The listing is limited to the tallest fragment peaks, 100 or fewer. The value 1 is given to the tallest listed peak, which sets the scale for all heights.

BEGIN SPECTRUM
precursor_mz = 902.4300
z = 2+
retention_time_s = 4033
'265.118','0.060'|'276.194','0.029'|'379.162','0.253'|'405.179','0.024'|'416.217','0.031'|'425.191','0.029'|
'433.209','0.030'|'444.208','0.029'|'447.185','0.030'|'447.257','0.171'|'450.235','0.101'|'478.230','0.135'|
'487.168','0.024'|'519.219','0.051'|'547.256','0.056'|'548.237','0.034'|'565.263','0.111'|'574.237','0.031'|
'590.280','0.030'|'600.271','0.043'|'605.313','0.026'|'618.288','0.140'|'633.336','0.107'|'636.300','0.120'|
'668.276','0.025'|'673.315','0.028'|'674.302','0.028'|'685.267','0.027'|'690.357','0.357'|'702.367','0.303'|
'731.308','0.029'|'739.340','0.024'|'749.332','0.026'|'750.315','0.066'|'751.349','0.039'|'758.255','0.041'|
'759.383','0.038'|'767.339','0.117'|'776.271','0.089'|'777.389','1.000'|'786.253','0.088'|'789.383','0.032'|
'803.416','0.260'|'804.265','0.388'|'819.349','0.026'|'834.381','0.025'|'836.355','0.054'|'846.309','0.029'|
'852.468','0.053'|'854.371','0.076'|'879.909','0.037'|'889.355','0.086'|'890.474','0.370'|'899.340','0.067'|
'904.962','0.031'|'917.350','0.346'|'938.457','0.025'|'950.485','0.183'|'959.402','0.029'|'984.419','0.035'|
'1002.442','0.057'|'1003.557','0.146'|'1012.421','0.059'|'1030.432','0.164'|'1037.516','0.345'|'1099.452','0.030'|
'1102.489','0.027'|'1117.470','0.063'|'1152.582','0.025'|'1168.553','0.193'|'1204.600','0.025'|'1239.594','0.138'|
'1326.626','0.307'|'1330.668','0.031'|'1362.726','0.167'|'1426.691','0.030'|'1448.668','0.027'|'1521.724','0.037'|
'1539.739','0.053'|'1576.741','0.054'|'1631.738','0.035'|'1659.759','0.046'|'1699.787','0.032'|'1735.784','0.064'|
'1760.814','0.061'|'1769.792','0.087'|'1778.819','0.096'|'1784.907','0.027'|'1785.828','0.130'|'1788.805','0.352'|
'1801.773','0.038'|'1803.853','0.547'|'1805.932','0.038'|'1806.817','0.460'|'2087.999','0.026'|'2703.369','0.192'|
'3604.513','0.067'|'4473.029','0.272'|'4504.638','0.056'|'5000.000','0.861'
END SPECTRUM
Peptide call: TYNVSAMSFTPDELTK 99%
Modified residues: none
Chemical formula: C79H122N18O28S
Monoisotopic mass: 1802.8397 Da
Backbone bonds with an ion: 10 of 15
Observed mass: 1802.845 Da
Peak assignments: y5 (605.313), y6 (702.367), y7 (803.416), y8 (950.485), y9 (1037.516), y10 (1168.553), y11 (1239.594), y12 (1326.626), y14 (1539.739), b2 (265.118), b3 (379.162), b4 (478.230), b5 (565.263), b6 (636.300), b7 (767.339), b8 (854.371), b10 (1102.489), y14-H2O (1521.724), b5-H2O (547.256), b5-NH3 (548.237), b6-H2O (618.288), b7-H2O (749.332), b7-NH3 (750.315), b8-H2O (836.355), b9-NH3 (984.419), a4 (450.235), a7 (739.340), precursor (1803.853), int SFTP (433.209)

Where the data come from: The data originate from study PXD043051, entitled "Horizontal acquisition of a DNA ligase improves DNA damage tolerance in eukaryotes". The sample was taken from Adineta vaga. The sample: material: whole animal soluble protein extract. Digested with trypsin. Acquisition was done on timsTOF Pro.